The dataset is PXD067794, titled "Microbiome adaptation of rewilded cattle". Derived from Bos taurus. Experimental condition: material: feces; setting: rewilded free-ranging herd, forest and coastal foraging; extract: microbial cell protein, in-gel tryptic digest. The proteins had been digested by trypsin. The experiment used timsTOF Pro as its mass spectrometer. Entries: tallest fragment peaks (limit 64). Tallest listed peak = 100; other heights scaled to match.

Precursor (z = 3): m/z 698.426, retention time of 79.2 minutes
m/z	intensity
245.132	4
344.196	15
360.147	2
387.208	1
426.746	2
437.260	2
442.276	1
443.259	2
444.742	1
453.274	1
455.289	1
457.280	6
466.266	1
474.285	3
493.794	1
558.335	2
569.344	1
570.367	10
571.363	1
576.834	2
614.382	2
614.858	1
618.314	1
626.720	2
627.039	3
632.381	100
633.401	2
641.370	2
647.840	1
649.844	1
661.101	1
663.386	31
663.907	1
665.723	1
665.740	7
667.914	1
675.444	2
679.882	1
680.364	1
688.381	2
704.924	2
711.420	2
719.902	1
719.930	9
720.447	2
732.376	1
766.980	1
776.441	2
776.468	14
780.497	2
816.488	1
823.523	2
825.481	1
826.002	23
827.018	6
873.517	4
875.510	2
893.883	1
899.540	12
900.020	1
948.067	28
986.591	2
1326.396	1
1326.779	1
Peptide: VVPFVLLPLEIGKVDVEVK (99%)
Modifications: none | Molecular formula: C101H169N21O26 | Explained intensity: 77% | Bond coverage: 12 of 18 | Taxon: Bos taurus | Order not fixed by the main ion series: L9-E10, V14-D15, V16-K19
Marked peaks:
245.132	4	?
344.196	15	internal-VPF
360.147	2	?
387.208	1	?
426.746	2	?
437.260	2	y(8)++
442.276	1	?
443.259	2	b(4)
444.742	1	?
453.274	1	?
455.289	1	?
457.280	6	internal-PFVL
466.266	1	?
474.285	3	y(4)
493.794	1	y(9)++
558.335	2	?
569.344	1	?
570.367	10	internal-PFVLL
571.363	1	?
576.834	2	?
614.382	2	?
614.858	1	y(11)++
618.314	1	?
626.720	2	?
627.039	3	?
632.381	100	y(17)+++
633.401	2	?
641.370	2	?
647.840	1	?
649.844	1	?
661.101	1	?
663.386	31	y(12)++
663.907	1	?
665.723	1	?
665.740	7	?
667.914	1	?
675.444	2	?
679.882	1	?
680.364	1	?
688.381	2	y(6)
704.924	2	?
711.420	2	y(13)-NH3++
719.902	1	?
719.930	9	y(13)++
720.447	2	?
732.376	1	?
766.980	1	?
776.441	2	?
776.468	14	y(14)++
780.497	2	?
816.488	1	y(7)
823.523	2	?
825.481	1	?
826.002	23	y(15)++
827.018	6	?
873.517	4	y(8)
875.510	2	?
893.883	1	?
899.540	12	y(16)++
900.020	1	?
948.067	28	y(17)++
986.591	2	y(9)
1326.396	1	?
1326.779	1	?